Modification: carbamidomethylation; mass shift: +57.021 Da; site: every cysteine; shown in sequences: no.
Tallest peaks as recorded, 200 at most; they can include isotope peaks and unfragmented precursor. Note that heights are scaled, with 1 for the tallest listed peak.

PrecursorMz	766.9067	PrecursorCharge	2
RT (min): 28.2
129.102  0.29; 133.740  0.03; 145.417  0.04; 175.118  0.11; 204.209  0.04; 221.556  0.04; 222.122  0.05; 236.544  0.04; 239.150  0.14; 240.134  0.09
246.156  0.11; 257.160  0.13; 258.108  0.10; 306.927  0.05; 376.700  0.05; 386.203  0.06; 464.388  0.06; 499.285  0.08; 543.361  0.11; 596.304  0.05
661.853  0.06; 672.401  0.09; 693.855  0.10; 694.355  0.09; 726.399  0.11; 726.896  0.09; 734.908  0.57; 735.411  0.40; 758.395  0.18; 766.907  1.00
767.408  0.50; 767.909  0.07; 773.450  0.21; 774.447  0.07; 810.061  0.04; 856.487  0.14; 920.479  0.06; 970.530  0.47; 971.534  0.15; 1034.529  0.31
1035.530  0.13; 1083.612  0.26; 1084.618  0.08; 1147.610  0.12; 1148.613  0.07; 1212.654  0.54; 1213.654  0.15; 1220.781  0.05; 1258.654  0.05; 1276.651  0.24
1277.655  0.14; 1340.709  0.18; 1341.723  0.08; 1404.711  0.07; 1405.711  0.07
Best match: KQEINM[Oxidation]TEALIAR (confidence 0.99)
PTMs: oxidation on M6 | Monoisotopic mass: 1531.8028 Da | Bonds covered: 10 of 12 | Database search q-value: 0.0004 | Source protein: NADH dehydrogenase subunit E (nuoE, A5FKI6) | Residues: 7-19 | Protein's organism: Flavobacterium johnsoniae | Termini: one end was not made by the enzyme
Fragment ions:
175.12 y1
246.16 y2
543.36 y5
672.40 y6
773.45 y7
920.48 y8
1034.53 y9
1147.61 y10
1276.65 y11
1404.71 y12
257.16 b2
386.20 b3
499.29 b4
856.49 y8-CH4SO
970.53 y9-CH4SO
1083.61 y10-CH4SO
1212.65 y11-CH4SO
1340.71 y12-CH4SO
693.86 y12-H2O++
239.15 b2-H2O
240.13 b2-NH3
596.30 b5-NH3
734.91 precursor-CH4SO++
758.40 precursor-NH3++
766.91 precursor++
258.11 internal QE
694.36 y12-H2O++ isotope
735.41 precursor-CH4SO++ isotope
767.41 precursor++ isotope
767.91 precursor++ 2nd isotope
774.45 y7 isotope
971.53 y9-CH4SO isotope
1035.53 y9 isotope
1084.62 y10-CH4SO isotope
1148.61 y10 isotope
1213.65 y11-CH4SO isotope
1277.66 y11 isotope
1341.72 y12-CH4SO isotope
1405.71 y12 isotope

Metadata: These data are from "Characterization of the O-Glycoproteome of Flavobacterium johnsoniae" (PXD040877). The sample is from Flavobacterium johnsoniae UW101. Experimental condition: strain: UW101; extract: SDS-PAGE gel bands, trypsin digest. Enzyme used for proteolysis: trypsin. Spectra from Orbitrap Fusion Lumos.